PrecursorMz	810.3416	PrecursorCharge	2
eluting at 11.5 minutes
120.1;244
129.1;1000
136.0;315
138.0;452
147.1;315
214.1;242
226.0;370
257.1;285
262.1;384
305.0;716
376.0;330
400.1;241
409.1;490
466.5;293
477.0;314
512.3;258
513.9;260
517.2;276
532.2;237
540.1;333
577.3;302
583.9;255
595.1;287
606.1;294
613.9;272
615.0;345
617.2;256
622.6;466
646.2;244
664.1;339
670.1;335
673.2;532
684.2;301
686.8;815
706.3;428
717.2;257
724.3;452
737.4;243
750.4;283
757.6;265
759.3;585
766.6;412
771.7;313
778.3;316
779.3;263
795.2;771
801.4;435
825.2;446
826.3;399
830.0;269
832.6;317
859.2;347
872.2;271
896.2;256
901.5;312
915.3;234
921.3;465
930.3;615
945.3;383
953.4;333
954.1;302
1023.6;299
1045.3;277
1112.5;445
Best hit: SC[+57.0215]GAPNHATEADFDK
Assignment confidence: confident, 99%
Formula: C66H98N20O26S; Monoisotopic mass: 1618.6682 Da; Mass error: +0.3 ppm; Bond coverage: 10 of 14; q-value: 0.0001; Organism: Drosophila melanogaster; Residues the ladder does not order: S1-C2, P5-N6, H7-A8, A11-D12
Marked peaks:
120.1,Imm-F
129.1,y1-H2O
147.1,y1
262.1,y2
305.0,b3
376.0,b4
409.1,y3
517.2,y9²⁺
595.1,y5
613.9,y11-H2O²⁺
686.8,y13²⁺
724.3,y6
737.4,b14²⁺
795.2,b8
801.4,prec-H2O²⁺
825.2,y7
896.2,b9 or y8

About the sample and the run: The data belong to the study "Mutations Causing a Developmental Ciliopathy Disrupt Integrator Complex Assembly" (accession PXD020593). Species listed for the study: Drosophila melanogaster and Homo sapiens. Sample conditions: strain: S2. Cleavage enzyme: trypsin. Instrument of acquisition: Orbitrap Fusion. MS2 resolution: low (0.5 m/z tolerance).